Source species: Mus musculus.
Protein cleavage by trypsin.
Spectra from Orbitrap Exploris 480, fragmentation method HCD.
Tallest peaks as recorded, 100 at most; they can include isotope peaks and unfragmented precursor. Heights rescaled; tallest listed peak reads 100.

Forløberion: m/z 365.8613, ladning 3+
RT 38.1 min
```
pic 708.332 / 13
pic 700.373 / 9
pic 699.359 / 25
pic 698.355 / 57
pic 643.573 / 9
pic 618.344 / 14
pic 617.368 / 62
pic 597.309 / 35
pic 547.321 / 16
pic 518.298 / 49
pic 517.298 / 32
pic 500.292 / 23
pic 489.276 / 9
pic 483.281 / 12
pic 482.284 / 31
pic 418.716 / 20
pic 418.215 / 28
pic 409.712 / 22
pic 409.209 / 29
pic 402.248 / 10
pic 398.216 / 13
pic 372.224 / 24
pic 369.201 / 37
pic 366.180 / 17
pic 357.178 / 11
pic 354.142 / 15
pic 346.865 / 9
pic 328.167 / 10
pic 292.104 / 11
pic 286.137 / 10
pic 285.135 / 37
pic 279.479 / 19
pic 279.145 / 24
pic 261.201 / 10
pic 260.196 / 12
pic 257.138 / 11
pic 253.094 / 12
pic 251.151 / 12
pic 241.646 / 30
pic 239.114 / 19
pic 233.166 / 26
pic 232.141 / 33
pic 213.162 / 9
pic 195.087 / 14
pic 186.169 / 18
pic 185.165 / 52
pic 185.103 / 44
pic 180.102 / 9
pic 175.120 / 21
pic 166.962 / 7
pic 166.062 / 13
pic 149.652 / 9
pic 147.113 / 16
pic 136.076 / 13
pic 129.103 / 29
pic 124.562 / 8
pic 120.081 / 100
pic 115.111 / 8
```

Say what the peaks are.
immonium F (120.081) | y(1) (175.120) | y(3)^2 (185.103) | HG internal (195.087) | y(2) (232.141) | a(2) (233.166) | HT internal (239.114) | y(4)^2 (241.646) | IH internal (251.151) | FH-CO internal (257.138) | y(7)^3 (279.145) | y(7)^3 M+1 (279.479) | FH internal (285.135) | FH internal M+1 (286.137) | y(8)^3 (328.167) | HTD internal (354.142) | DIH internal (366.180) | y(3) (369.201) | b(3) (398.216) | y(7)-H2O^2 (409.209) | y(7)-H2O^2 M+1 (409.712) | y(7)^2 (418.215) | y(7)^2 M+1 (418.716) | y(4) (482.284) | y(5) (597.309) | y(6) (698.355) | y(6) M+1 (699.359)

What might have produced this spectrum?
LFHTDIHGR (prob. 0.99)